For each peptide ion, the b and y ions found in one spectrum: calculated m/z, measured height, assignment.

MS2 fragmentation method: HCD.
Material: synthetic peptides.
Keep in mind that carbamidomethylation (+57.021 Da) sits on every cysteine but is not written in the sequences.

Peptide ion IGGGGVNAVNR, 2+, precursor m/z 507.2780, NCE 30
171.11(0.230) <b2>
175.12(0.040) <y1>
228.13(0.070) <b3>
285.16(0.040) <b4>
289.16(0.140) <y2>
336.69(0.020) <y6++>
342.18(0.040) <b5>
365.20(0.020) <y7++>
388.23(0.170) <y3>
393.71(0.020) <y8++>
422.23(0.050) <y9++>
441.25(0.040) <b6>
450.74(0.100) <y10++>
459.27(0.170) <y4>
555.29(0.020) <b7>
573.31(0.630) <y5>
626.33(0.010) <b8>
672.38(0.100) <y6>
729.40(0.140) <y7>
786.42(0.120) <y8>
843.44(0.390) <y9>
900.46(1.000) <y10>

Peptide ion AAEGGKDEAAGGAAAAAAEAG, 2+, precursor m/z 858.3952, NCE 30
143.08(0.170) <b2>
147.08(0.040) <y2>
272.12(0.220) <b3>
276.12(0.050) <y3>
329.15(0.030) <b4>
347.16(0.030) <y4>
418.19(0.030) <y5>
450.71(0.030) <b10++>
507.73(0.070) <b12++>
543.25(0.540) <b13++>
578.77(0.950) <b14++>
614.28(1.000) <b15++>
629.29(0.050) <b7>
649.80(0.520) <b16++>
685.32(0.190) <b17++>
720.84(0.030) <b18++>
758.33(0.060) <b8>
785.36(0.030) <b19++>
829.37(0.100) <b9>
900.41(0.140) <b10>
957.43(0.030) <b11>
1014.45(0.050) <b12>
1085.49(0.130) <b13>
1156.52(0.170) <b14>
1227.56(0.160) <b15>
1298.60(0.110) <b16>
1369.63(0.070) <b17>
1440.67(0.040) <b18>

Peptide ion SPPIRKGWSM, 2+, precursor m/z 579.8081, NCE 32
150.06(0.070) <y1>
185.09(0.220) <b2>
237.09(0.090) <y2>
282.14(0.030) <b3>
461.77(0.070) <b8++>
487.77(0.230) <y8++>
536.29(0.410) <y9++>
551.33(0.030) <b5>
608.29(0.030) <y5>
679.42(0.030) <b6>
736.45(0.020) <b7>
764.39(0.050) <y6>
877.47(0.070) <y7>
922.53(0.040) <b8>
974.52(1.000) <y8>
1071.58(0.020) <y9>